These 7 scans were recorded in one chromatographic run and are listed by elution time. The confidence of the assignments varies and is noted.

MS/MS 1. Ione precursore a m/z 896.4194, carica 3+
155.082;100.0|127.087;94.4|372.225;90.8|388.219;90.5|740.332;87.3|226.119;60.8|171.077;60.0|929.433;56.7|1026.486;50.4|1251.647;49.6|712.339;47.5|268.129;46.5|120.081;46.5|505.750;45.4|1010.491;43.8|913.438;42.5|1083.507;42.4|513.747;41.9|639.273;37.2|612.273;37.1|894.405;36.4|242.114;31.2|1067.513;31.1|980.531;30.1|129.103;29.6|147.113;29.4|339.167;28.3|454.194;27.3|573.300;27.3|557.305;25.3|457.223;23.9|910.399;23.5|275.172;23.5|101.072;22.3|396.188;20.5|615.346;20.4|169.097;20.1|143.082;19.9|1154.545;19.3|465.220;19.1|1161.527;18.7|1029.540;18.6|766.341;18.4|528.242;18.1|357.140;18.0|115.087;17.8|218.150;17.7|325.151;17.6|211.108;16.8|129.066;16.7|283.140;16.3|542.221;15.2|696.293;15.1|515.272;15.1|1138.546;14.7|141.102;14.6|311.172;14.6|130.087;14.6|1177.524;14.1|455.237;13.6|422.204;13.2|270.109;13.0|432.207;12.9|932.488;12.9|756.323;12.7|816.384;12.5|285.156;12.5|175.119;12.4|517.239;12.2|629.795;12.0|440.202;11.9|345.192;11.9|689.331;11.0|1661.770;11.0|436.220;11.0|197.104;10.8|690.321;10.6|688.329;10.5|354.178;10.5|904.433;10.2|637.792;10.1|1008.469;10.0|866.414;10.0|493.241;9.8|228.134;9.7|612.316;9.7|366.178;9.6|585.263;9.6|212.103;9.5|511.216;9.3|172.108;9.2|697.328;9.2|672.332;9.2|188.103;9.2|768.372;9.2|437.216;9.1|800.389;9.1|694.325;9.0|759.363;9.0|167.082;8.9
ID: GAPGDRGEPGPP[Oxidation]GPAGFAGPP[Oxidation]GADGQP[Oxidation]GAK (45%); else GAPGDRGEP[Oxidation]GPPGPAGFAGPP[Oxidation]GADGQP[Oxidation]GAK (15%)
Annotation (best match):
- y4, 388.22
- b8, 740.33
- b3, 226.12
- y10, 929.43
- y11, 1026.49
- a8, 712.34
- internal GPP[Oxidation], 268.13
- imm(F), 120.08
- y12, 1083.51
- y11^2, 513.75
- internal PGDRGE, 612.27
- b10, 894.41
- internal P[Oxidation]GA, 242.11
- y1-H2O, 129.10
- y1, 147.11
- internal P[Oxidation]GPA, 339.17
- internal PP[Oxidation]GAD, 454.19
- y6, 573.30
- y3, 275.17
- a2, 101.07
- internal P[Oxidation]GPAG, 396.19
- y13, 1154.55
- y10^2, 465.22
- b13, 1161.53
- internal P[Oxidation]GAD, 357.14
- y2, 218.15
- internal GPP[Oxidation]G, 325.15
- b2, 129.07
- b4, 283.14
- internal P[Oxidation]GADGQ, 542.22
- y1-NH3, 130.09
- internal PGPP[Oxidation]G, 422.20
- internal PGD, 270.11
- y9, 816.38
- b14^2, 629.80
- b19, 1661.77
- internal PP[Oxidation]GPA, 436.22
- y7, 688.33
- y11-H2O, 1008.47
- a10, 866.41
- internal PP[Oxidation]GPAG, 493.24
- internal PP[Oxidation]GADG, 511.22
- y8, 759.36

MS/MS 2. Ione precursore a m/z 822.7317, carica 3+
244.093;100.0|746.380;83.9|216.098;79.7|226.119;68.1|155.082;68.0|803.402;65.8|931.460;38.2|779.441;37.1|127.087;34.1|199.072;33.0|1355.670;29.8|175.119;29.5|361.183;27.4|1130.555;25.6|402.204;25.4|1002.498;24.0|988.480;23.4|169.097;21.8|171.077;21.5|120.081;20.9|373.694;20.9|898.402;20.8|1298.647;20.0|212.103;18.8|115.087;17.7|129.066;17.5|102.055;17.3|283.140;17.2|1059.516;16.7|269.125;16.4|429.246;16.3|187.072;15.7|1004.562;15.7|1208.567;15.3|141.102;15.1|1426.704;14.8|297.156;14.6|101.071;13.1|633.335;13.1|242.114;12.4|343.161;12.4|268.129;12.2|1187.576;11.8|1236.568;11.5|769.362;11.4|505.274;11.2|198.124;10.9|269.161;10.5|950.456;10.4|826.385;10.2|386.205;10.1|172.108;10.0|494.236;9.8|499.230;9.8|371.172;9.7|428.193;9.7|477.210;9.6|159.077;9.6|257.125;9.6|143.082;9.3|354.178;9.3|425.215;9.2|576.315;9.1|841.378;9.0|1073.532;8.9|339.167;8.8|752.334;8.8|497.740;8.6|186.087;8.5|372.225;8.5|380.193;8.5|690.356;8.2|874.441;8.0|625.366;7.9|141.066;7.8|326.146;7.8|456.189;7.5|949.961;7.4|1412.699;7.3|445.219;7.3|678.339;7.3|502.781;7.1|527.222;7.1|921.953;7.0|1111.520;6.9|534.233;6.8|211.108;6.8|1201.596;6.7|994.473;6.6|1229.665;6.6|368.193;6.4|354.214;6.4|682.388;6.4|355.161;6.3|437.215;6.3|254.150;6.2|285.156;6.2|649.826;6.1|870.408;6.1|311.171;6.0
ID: none found

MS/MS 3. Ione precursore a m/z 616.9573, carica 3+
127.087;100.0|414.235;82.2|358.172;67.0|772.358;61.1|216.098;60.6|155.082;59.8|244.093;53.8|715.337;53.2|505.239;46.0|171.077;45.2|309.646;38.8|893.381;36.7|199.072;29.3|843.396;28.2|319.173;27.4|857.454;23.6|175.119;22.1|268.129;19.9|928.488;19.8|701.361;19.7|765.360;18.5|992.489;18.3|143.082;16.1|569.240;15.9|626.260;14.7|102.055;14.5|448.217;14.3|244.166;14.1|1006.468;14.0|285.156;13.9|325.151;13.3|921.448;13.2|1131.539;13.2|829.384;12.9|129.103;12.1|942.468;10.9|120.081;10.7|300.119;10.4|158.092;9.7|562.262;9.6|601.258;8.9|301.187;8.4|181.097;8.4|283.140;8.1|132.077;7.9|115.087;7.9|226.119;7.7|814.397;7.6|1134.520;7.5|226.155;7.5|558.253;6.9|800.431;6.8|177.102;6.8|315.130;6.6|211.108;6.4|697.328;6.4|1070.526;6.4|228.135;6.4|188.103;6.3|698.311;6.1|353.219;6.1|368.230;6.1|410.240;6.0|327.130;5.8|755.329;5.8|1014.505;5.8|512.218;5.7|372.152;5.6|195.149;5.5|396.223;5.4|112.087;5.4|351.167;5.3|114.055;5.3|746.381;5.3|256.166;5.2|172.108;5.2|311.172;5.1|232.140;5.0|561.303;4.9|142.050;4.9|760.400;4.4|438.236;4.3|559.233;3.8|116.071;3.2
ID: GPP[Oxidation]GPM[Oxidation]GPP[Oxidation]GLAGPP[Oxidation]GESGR (30%); else GPP[Oxidation]GP[Oxidation]MGPP[Oxidation]GLAGPP[Oxidation]GESGR (30%)
Annotation (best match):
- a2, 127.09
- y7^2, 358.17
- y8, 772.36
- y4-NH3^2, 216.10
- b2, 155.08
- y7, 715.34
- y5, 505.24
- internal P[Oxidation]G, 171.08
- y6^2, 309.65
- b10, 893.38
- y9, 843.40
- y3, 319.17
- y1, 175.12
- b3, 268.13
- internal P[Oxidation]G-CO, 143.08
- b6, 569.24
- b7, 626.26
- imm(E), 102.06
- y4, 448.22
- b11, 1006.47
- b4, 325.15
- b10-CH4SO, 829.38
- b11-CH4SO, 942.47
- internal P[Oxidation]GE, 300.12
- y1-NH3, 158.09
- b7-CH4SO, 562.26
- y6-NH3, 601.26
- internal AGP, 226.12
- b13, 1134.52
- internal PP[Oxidation], 211.11
- y7-H2O, 697.33
- b13-CH4SO, 1070.53
- y7-NH3, 698.31
- y8-NH3, 755.33
- internal PP[Oxidation]GPM[Oxidation], 512.22
- imm(R-NH3), 112.09
- y2, 232.14

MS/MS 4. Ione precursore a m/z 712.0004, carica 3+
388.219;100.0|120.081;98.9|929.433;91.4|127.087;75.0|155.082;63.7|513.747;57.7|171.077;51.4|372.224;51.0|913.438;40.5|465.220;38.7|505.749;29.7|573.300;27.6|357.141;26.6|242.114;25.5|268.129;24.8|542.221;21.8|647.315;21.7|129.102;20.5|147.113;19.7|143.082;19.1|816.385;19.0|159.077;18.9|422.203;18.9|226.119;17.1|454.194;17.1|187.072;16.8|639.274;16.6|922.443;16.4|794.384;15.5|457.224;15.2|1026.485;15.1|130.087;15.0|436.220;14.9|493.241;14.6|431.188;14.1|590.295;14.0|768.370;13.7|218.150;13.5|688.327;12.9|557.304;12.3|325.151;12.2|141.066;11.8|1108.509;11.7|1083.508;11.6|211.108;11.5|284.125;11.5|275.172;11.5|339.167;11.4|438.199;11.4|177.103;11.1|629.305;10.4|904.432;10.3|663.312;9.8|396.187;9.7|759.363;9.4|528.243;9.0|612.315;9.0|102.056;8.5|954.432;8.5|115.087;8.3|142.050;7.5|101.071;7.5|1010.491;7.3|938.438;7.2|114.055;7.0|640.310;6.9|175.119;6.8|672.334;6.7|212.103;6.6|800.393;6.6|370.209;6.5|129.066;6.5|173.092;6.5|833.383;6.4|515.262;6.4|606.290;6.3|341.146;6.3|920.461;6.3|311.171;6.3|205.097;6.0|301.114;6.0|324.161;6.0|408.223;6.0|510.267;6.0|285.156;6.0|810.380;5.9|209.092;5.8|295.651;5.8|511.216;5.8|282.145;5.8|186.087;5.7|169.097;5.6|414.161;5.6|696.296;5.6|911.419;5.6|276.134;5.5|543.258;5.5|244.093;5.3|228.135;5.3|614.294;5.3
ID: GEPGPP[Oxidation]GPAGFAGPP[Oxidation]GADGQP[Oxidation]GAK (40%); else GEP[Oxidation]GPPGPAGFAGPP[Oxidation]GADGQP[Oxidation]GAK (25%)
Annotation (best match):
- y4, 388.22
- imm(F), 120.08
- y10, 929.43
- y11^2, 513.75
- y10^2, 465.22
- y6, 573.30
- internal P[Oxidation]GAD, 357.14
- internal P[Oxidation]GA, 242.11
- internal GPP[Oxidation], 268.13
- internal P[Oxidation]GADGQ, 542.22
- y1-H2O, 129.10
- y1, 147.11
- y9, 816.39
- a2, 159.08
- internal PGPP[Oxidation]G, 422.20
- internal GPA, 226.12
- internal PP[Oxidation]GAD, 454.19
- b2, 187.07
- y11, 1026.49
- y1-NH3, 130.09
- internal PP[Oxidation]GPA, 436.22
- internal PP[Oxidation]GPAG, 493.24
- y2, 218.15
- y7, 688.33
- internal GPP[Oxidation]G, 325.15
- b13, 1108.51
- y12, 1083.51
- b3, 284.13
- y3, 275.17
- internal P[Oxidation]GPA, 339.17
- b5, 438.20
- internal P[Oxidation]GPAG, 396.19
- y8, 759.36
- imm(E), 102.06
- imm(Q), 101.07
- y4-H2O, 370.21
- b10, 833.38
- b4, 341.15
- internal DGQ, 301.11
- internal PP[Oxidation]GADG, 511.22
- internal DGQP[Oxidation], 414.16
- y10-H2O, 911.42
- internal AGF, 276.13
- internal P[Oxidation]GPAGF, 543.26
- internal GAD, 244.09

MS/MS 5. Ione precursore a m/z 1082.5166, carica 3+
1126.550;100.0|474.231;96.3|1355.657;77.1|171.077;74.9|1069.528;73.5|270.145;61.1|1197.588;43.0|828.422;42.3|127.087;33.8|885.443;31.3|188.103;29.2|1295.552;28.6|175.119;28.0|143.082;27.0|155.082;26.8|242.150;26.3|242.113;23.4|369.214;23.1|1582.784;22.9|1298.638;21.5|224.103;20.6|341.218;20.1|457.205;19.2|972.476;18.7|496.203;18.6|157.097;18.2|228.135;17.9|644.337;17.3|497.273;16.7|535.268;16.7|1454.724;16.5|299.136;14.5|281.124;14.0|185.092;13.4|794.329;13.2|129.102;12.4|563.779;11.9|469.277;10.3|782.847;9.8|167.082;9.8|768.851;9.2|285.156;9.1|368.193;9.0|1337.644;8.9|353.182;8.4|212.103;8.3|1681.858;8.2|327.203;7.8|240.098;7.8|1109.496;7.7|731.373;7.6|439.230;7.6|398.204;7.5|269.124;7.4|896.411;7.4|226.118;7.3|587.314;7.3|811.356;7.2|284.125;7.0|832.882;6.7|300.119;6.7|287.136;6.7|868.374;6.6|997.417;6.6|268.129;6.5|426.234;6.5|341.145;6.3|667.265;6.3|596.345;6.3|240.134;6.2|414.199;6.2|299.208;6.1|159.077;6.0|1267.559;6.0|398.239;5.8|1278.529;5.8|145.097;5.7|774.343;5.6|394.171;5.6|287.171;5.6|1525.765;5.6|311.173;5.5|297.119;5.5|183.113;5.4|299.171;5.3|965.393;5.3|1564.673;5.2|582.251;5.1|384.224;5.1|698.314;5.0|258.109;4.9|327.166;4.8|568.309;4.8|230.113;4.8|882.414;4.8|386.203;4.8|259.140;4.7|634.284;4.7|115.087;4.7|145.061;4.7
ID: GPSGP[Oxidation]P[Oxidation]GP[Oxidation]DGNKGEP[Oxidation]GVVGAVGTAGPSGPSGLP[Oxidation]GER (70%)
Annotation:
- y12, 1126.55
- y4, 474.23
- y15, 1355.66
- internal GP[Oxidation], 171.08
- y11, 1069.53
- internal P[Oxidation]GV, 270.15
- y13, 1197.59
- y8, 828.42
- a2, 127.09
- y9, 885.44
- b14, 1295.55
- y1, 175.12
- internal GP[Oxidation]-CO, 143.08
- b2, 155.08
- b3, 242.11
- internal P[Oxidation]GVV, 369.21
- y18, 1582.78
- y14, 1298.64
- b3-H2O, 224.10
- y4-NH3, 457.21
- y10, 972.48
- internal GV, 157.10
- internal VGA, 228.14
- y6, 644.34
- internal P[Oxidation]GVVGA, 497.27
- y11^2, 535.27
- y16, 1454.72
- b4, 299.14
- b4-H2O, 281.12
- internal PS, 185.09
- internal GV-CO, 129.10
- y12^2, 563.78
- b17^2, 782.85
- internal PS-H2O, 167.08
- y5-H2O^2, 285.16
- y15-H2O, 1337.64
- internal GTA-H2O, 212.10
- y19, 1681.86
- internal VVGA, 327.20
- internal SGP[Oxidation]-H2O, 240.10
- b12, 1109.50
- y7, 731.37
- b20^2, 896.41
- internal AGP, 226.12
- y5, 587.31
- internal GP[Oxidation]P[Oxidation], 284.13
- internal GEP[Oxidation], 300.12
- y2-NH3, 287.14
- internal P[Oxidation]GVVG, 426.23
- internal GP[Oxidation]P[Oxidation]G, 341.15
- internal GT, 159.08
- a14, 1267.56
- b14-NH3, 1278.53
- b5-H2O, 394.17
- y17, 1525.77
- b7, 582.25
- internal SGP[Oxidation], 258.11
- internal TAGP, 327.17
- internal GTA, 230.11
- internal SG, 145.06

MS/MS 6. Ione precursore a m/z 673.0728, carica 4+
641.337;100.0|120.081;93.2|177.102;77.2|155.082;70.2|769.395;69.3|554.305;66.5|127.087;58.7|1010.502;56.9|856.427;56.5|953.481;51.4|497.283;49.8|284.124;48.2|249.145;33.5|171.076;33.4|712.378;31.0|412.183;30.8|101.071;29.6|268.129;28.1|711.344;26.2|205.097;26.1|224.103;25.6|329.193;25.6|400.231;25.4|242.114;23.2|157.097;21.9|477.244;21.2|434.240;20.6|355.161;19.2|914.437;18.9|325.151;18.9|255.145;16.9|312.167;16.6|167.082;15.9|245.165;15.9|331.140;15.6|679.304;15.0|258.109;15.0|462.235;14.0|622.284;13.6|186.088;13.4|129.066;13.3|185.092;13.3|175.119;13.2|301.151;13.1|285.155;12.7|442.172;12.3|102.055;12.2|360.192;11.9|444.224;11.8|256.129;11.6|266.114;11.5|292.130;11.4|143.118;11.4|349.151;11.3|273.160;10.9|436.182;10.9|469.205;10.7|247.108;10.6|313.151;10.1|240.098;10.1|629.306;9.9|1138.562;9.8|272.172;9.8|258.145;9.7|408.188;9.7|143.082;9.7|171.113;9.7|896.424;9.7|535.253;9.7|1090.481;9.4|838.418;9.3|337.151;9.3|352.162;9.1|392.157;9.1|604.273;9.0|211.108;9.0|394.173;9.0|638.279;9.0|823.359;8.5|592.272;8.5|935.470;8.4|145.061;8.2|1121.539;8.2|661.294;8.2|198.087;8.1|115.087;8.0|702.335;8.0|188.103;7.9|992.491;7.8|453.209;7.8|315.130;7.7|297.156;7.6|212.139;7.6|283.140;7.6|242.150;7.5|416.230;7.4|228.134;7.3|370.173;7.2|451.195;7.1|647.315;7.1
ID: GFSGLQGPP[Oxidation]GPP[Oxidation]GSPGEQGPSGASGPAGPR (60%)
Annotation:
- y7, 641.34
- imm(F), 120.08
- a2, 177.10
- internal GP, 155.08
- y9, 769.40
- y6, 554.31
- internal GP-CO, 127.09
- y12, 1010.50
- y10, 856.43
- y11, 953.48
- y5, 497.28
- internal PGE, 284.12
- y5^2, 249.15
- internal P[Oxidation]G, 171.08
- y8, 712.38
- internal PGEQ, 412.18
- imm(Q), 101.07
- internal GPP[Oxidation], 268.13
- y16^2, 711.34
- b2, 205.10
- internal GSP-H2O, 224.10
- y3, 329.19
- y4, 400.23
- internal GSP, 242.11
- internal SP-CO, 157.10
- y11^2, 477.24
- a5, 434.24
- internal PP[Oxidation]GS, 355.16
- b10, 914.44
- internal GPP[Oxidation]G, 325.15
- y2-NH3, 255.15
- y3-NH3, 312.17
- internal SP-H2O, 167.08
- b4-H2O, 331.14
- internal EQ, 258.11
- b5, 462.24
- internal QG, 186.09
- internal GA, 129.07
- internal SP, 185.09
- y1, 175.12
- imm(E), 102.06
- b5-H2O, 444.22
- internal PGE-H2O, 266.11
- b3, 292.13
- internal GL-CO, 143.12
- b4, 349.15
- internal PGEQG, 469.21
- internal PSGA, 313.15
- internal EQ-H2O, 240.10
- b7-H2O, 629.31
- y13, 1138.56
- y2, 272.17
- internal SGL, 258.15
- internal P[Oxidation]G-CO, 143.08
- internal GL, 171.11
- b10-H2O, 896.42
- internal PP[Oxidation]GPP[Oxidation]G, 535.25
- y10-H2O, 838.42
- internal PP[Oxidation], 211.11
- y11-H2O, 935.47
- internal SG, 145.06
- y13-NH3, 1121.54
- y16-H2O^2, 702.34
- y12-H2O, 992.49
- internal GEQ, 315.13
- internal QGP, 283.14
- internal LQ, 242.15
- internal QGPS, 370.17
- b7, 647.32

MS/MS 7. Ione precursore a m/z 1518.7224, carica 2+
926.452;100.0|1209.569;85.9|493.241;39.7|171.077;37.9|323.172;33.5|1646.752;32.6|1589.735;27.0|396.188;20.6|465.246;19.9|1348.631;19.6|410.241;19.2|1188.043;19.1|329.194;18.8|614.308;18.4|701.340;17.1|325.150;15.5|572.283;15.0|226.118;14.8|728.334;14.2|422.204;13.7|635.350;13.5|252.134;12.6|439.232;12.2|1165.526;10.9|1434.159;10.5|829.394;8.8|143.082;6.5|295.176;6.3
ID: GLP[Oxidation]GPP[Oxidation]GAPGPQGFQGPPGEPGEPGASGPMGPR (15%); else GLP[Oxidation]GPPGAP[Oxidation]GPQGFQGPPGEPGEPGASGPMGPR (15%)
Annotation (best match):
- y10, 926.45
- y13, 1209.57
- internal PP[Oxidation]GAPG, 493.24
- internal P[Oxidation]G, 171.08
- b4-H2O, 323.17
- y18, 1646.75
- y17, 1589.74
- internal P[Oxidation]GAPG, 396.19
- y29^2, 1348.63
- y3, 329.19
- y6, 614.31
- y7, 701.34
- internal GPP[Oxidation]G, 325.15
- internal PQ, 226.12
- internal PGP, 252.13
- y9, 829.39
- internal P[Oxidation]G-CO, 143.08

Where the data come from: The specimen is from Homo sapiens. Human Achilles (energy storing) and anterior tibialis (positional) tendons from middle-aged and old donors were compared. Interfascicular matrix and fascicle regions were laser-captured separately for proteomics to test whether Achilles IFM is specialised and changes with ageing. Conditions of this sample: material: anterior tibialis tendon; extract: fascicle (laser capture). Digestion: trypsin. Data were collected on Q Exactive.